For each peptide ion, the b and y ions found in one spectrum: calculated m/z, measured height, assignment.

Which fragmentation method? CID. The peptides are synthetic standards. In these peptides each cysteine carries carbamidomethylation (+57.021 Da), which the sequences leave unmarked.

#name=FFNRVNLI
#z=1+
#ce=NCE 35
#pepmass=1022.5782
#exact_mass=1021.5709
m/z,rel. int.,annotation
295.144,0.019,b(2)
359.229,0.024,y(3)
409.187,0.067,b(3)
458.297,0.009,y(4)
565.288,0.734,b(4)
614.398,0.159,y(5)
664.357,0.228,b(5)
728.441,0.231,y(6)
778.399,0.574,b(6)
875.510,0.157,y(7)
891.484,1.000,b(7)
//

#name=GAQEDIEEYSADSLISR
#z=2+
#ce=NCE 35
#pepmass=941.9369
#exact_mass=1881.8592
m/z,rel. int.,annotation
262.151,0.007,y(2)
375.235,0.132,y(3)
386.167,0.020,b(4)
424.727,0.004,y(8)^2+
488.319,0.082,y(4)
501.194,0.050,b(5)
506.259,0.004,y(9)^2+
575.351,0.228,y(5)
614.278,0.217,b(6)
635.302,0.001,y(11)^2+
690.378,0.333,y(6)
743.321,0.182,b(7)
749.357,0.003,y(13)^2+
761.415,0.394,y(7)
813.878,0.011,y(14)^2+
848.447,1.000,y(8)
872.363,0.331,b(8)
877.908,0.136,y(15)^2+
913.426,0.050,y(16)^2+
1011.511,0.664,y(9)
1035.427,0.505,b(9)
1122.459,0.270,b(10)
1140.553,0.470,y(10)
1193.496,0.137,b(11)
1269.596,0.720,y(11)
1308.523,0.147,b(12)
1382.680,0.173,y(12)
1395.555,0.076,b(13)
1497.707,0.123,y(13)
1508.639,0.126,b(14)
1621.723,0.286,b(15)
1626.749,0.066,y(14)
1708.755,0.047,b(16)
//

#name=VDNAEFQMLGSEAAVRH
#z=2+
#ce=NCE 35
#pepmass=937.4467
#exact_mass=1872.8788
m/z,rel. int.,annotation
312.178,0.118,y(2)
329.146,0.015,b(3)
400.183,0.026,b(4)
411.246,0.091,y(3)
470.254,0.006,y(9)^2+
482.283,0.114,y(4)
529.225,0.043,b(5)
553.320,0.171,y(5)
673.338,0.067,y(12)^2+
676.294,0.038,b(6)
682.363,0.117,y(6)
737.859,0.081,y(13)^2+
769.395,0.224,y(7)
773.378,0.083,y(14)^2+
804.352,0.103,b(7)
826.417,1.000,y(8)
830.399,0.583,y(15)^2+
859.912,0.038,b(16)^2+
887.912,0.047,y(16)^2+
939.501,0.017,y(9)
1048.477,0.099,b(9)
1070.541,0.480,y(10)
1105.498,0.037,b(10)
1192.530,0.030,b(11)
1198.600,0.331,y(11)
1321.573,0.022,b(12)
1345.668,0.312,y(12)
1392.610,0.030,b(13)
1463.647,0.030,b(14)
1474.711,0.086,y(13)
1545.748,0.047,y(14)
1562.716,0.043,b(15)
1659.791,0.002,y(15)
1718.817,0.147,b(16)
1774.818,0.001,y(16)
//

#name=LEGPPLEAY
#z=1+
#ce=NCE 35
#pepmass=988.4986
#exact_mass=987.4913
m/z,rel. int.,annotation
300.155,0.005,b(3)
382.161,0.008,y(3)
397.208,0.014,b(4)
494.261,0.278,b(5)
592.298,0.083,y(5)
607.345,0.222,b(6)
689.350,0.744,y(6)
736.388,0.772,b(7)
746.372,1.000,y(7)
807.425,0.799,b(8)
875.415,0.024,y(8)
//

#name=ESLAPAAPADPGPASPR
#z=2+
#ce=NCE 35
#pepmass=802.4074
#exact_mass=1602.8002
m/z,rel. int.,annotation
272.172,0.029,y(2)
330.166,0.021,b(3)
359.204,0.019,y(3)
398.701,0.002,y(8)^2+
401.203,0.079,b(4)
430.241,0.003,y(4)
434.220,0.001,y(9)^2+
482.746,0.019,y(10)^2+
498.256,0.009,b(5)
518.265,0.022,y(11)^2+
527.294,0.023,y(5)
553.783,0.005,y(12)^2+
569.293,0.037,b(6)
584.315,0.010,y(6)
602.309,0.781,y(13)^2+
637.828,0.148,y(14)^2+
640.330,0.332,b(7)
681.368,0.538,y(7)
694.370,0.036,y(15)^2+
737.383,0.006,b(8)
796.395,0.001,y(8)
808.420,0.004,b(9)
867.432,0.011,y(9)
923.447,0.231,b(10)
964.485,1.000,y(10)
1020.500,0.003,b(11)
1035.522,0.114,y(11)
1077.521,0.006,b(12)
1106.559,0.023,y(12)
1174.574,0.001,b(13)
1203.612,0.530,y(13)
1245.611,0.030,b(14)
1274.649,0.014,y(14)
1332.643,0.030,b(15)
1387.733,0.002,y(15)
1429.696,0.002,b(16)
1474.765,0.001,y(16)
//

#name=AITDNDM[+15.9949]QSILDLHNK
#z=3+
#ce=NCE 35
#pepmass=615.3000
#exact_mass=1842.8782
m/z,rel. int.,annotation
185.128,0.030,b(2)
199.611,0.002,y(3)^2+
256.153,0.006,y(4)^2+
261.156,0.013,y(2)
286.176,0.018,b(3)
313.666,0.004,y(5)^2+
370.208,0.016,y(6)^2+
398.215,0.010,y(3)
401.203,0.008,b(4)
426.751,0.010,y(7)^2+
470.267,0.011,y(8)^2+
511.299,0.017,y(4)
515.246,0.006,b(5)
534.296,0.007,y(9)^2+
607.814,0.018,y(10)^2+
626.326,0.030,y(5)
630.273,0.003,b(6)
665.327,0.020,y(11)^2+
722.348,0.120,y(12)^2+
739.410,0.059,y(6)
777.308,0.002,b(7)
779.862,0.188,y(13)^2+
792.372,0.014,b(14)^2+
830.386,1.000,y(14)^2+
849.394,0.013,b(15)^2+
852.494,0.014,y(7)
886.928,0.004,y(15)^2+
905.367,0.002,b(8)
939.526,0.008,y(8)
992.399,0.002,b(9)
1067.584,0.001,y(9)
1105.483,0.002,b(10)
1214.620,0.003,y(10)
1218.567,0.001,b(11)
1329.647,0.001,y(11)
1333.594,0.001,b(12)
//

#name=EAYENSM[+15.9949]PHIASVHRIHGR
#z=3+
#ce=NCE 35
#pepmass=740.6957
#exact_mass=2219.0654
m/z,rel. int.,annotation
232.140,0.005,y(2)
241.645,0.007,y(4)^2+
319.696,0.024,y(5)^2+
364.150,0.015,b(3)
369.199,0.022,y(3)
388.225,0.033,y(6)^2+
437.760,0.027,y(7)^2+
481.276,0.068,y(8)^2+
482.283,0.039,y(4)
493.193,0.022,b(4)
516.794,0.244,y(9)^2+
538.211,0.027,b(9)^2+
573.336,0.124,y(10)^2+
607.236,0.037,b(5)
630.272,0.030,b(11)^2+
638.385,0.036,y(5)
641.866,0.050,y(11)^2+
690.392,1.000,y(12)^2+
694.268,0.039,b(6)
723.322,0.411,b(13)^2+
775.443,0.080,y(6)
807.426,0.384,y(14)^2+
841.303,0.027,b(7)
864.447,0.519,y(15)^2+
869.902,0.018,b(15)^2+
874.512,0.011,y(7)
938.356,0.009,b(8)
961.544,0.010,y(8)
994.973,0.005,b(17)^2+
1023.484,0.023,b(18)^2+
1046.019,0.017,y(18)^2+
1075.415,0.010,b(9)
1145.665,0.001,y(10)
1188.499,0.013,b(10)
1259.536,0.007,b(11)
1282.724,0.002,y(11)
1445.637,0.002,b(13)
1582.695,0.001,b(14)
//

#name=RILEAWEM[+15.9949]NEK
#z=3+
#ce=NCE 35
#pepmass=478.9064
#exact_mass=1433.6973
m/z,rel. int.,annotation
147.113,0.020,y(1)
192.142,0.002,b(3)^2+
256.663,0.023,b(4)^2+
269.121,0.035,y(4)^2+
270.192,0.022,b(2)
276.155,0.025,y(2)
292.182,0.068,b(5)^2+
333.642,0.203,y(5)^2+
383.277,0.087,b(3)
385.221,0.764,b(6)^2+
390.198,0.093,y(3)
426.681,0.635,y(6)^2+
449.743,0.286,b(7)^2+
462.200,0.141,y(7)^2+
512.319,0.330,b(4)
523.260,0.122,b(8)^2+
526.721,0.010,y(8)^2+
537.234,0.487,y(4)
580.282,0.044,b(9)^2+
583.263,1.000,y(9)^2+
583.356,1.000,b(5)
644.803,0.200,b(10)^2+
666.276,0.912,y(5)
769.436,0.191,b(6)
852.356,0.101,y(6)
898.478,0.012,b(7)
923.393,0.013,y(7)
1045.514,0.001,b(8)
1052.435,0.001,y(8)
1159.556,0.001,b(9)
//

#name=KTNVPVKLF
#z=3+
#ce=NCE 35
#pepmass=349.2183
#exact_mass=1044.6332
m/z,rel. int.,annotation
166.086,0.023,y(1)
172.600,0.001,b(3)^2+
204.136,0.001,y(3)^2+
222.134,0.064,b(4)^2+
230.150,0.006,b(2)
270.661,0.117,b(5)^2+
279.170,0.003,y(2)
302.197,1.000,y(5)^2+
320.195,0.010,b(6)^2+
344.193,0.076,b(3)
384.242,0.002,b(7)^2+
407.265,0.028,y(3)
440.784,0.095,b(8)^2+
443.261,0.455,b(4)
459.276,0.002,y(8)^2+
506.334,0.100,y(4)
540.314,0.005,b(5)
603.386,0.591,y(5)
639.382,0.001,b(6)
702.455,0.001,y(6)
//

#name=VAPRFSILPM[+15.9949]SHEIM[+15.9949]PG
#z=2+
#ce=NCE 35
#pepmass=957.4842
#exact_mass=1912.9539
m/z,rel. int.,annotation
268.166,0.001,b(3)
320.127,0.021,y(3)
424.267,0.009,b(4)
433.212,0.005,y(4)
442.771,0.001,b(8)^2+
467.194,0.002,y(8)^2+
491.298,0.001,b(9)^2+
562.254,0.002,y(5)
571.335,0.010,b(5)
572.262,0.001,y(10)^2+
608.331,0.001,b(11)^2+
658.367,0.019,b(6)
672.320,0.004,y(12)^2+
676.861,0.017,b(12)^2+
699.313,0.018,y(6)
741.382,0.161,b(13)^2+
745.855,0.004,y(13)^2+
771.451,0.123,b(7)
786.345,0.056,y(7)
797.924,0.164,b(14)^2+
823.905,0.003,y(14)^2+
871.442,1.000,b(15)^2+
872.431,0.265,y(15)^2+
884.535,0.527,b(8)
907.950,0.021,y(16)^2+
919.968,0.031,b(16)^2+
933.380,0.011,y(8)
981.588,0.011,b(9)
1030.433,0.261,y(9)
1128.623,0.030,b(10)
1143.517,0.064,y(10)
1215.655,0.021,b(11)
1256.601,0.007,y(11)
1343.633,0.008,y(12)
1352.714,0.046,b(12)
1481.757,0.040,b(13)
1490.702,0.006,y(13)
1594.841,0.066,b(14)
1646.803,0.001,y(14)
1741.876,0.006,b(15)
1743.856,0.001,y(15)
//